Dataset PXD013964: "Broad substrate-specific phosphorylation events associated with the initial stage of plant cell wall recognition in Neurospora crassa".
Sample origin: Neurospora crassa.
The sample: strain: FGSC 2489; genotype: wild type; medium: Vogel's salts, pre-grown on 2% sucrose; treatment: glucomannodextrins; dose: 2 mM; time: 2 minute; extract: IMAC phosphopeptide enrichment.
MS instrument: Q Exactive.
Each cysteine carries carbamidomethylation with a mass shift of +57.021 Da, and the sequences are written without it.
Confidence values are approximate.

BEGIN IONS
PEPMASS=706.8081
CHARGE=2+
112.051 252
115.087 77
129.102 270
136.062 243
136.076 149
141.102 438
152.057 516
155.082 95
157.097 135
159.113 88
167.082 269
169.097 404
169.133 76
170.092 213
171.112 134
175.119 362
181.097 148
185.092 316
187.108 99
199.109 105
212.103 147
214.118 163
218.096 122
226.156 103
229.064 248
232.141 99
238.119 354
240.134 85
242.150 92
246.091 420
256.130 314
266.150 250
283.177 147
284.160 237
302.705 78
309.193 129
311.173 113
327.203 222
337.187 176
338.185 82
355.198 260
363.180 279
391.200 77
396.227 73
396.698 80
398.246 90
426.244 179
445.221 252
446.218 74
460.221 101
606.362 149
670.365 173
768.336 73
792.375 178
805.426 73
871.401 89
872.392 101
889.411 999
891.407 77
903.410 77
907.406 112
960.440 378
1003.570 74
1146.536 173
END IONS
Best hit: APSVAPTNMT[Phospho]GMR
Probability correct: 0.65
Other possibilities: APSVAPT[Phospho]NMTGMR (0.30)
The site of the modification is ambiguous.
Neutral mass: 1411.602 Da
Fragment annotation for the leading candidate: 141.102 -> a2 | 169.097 -> b2 | 175.119 -> y1 | 238.119 -> b3-H2O | 256.130 -> b3 | 266.150 -> int. PSV-H2O | 284.160 -> int. PSV | 327.203 -> a4 | 337.187 -> b4-H2O | 338.185 -> b4-H2O isotope | 355.198 -> b4 | 363.180 -> y3 | 446.218 -> y4-H3PO4 | 889.411 -> y8-H3PO4 | 960.440 -> y9-H3PO4 | 1146.536 -> y11-H3PO4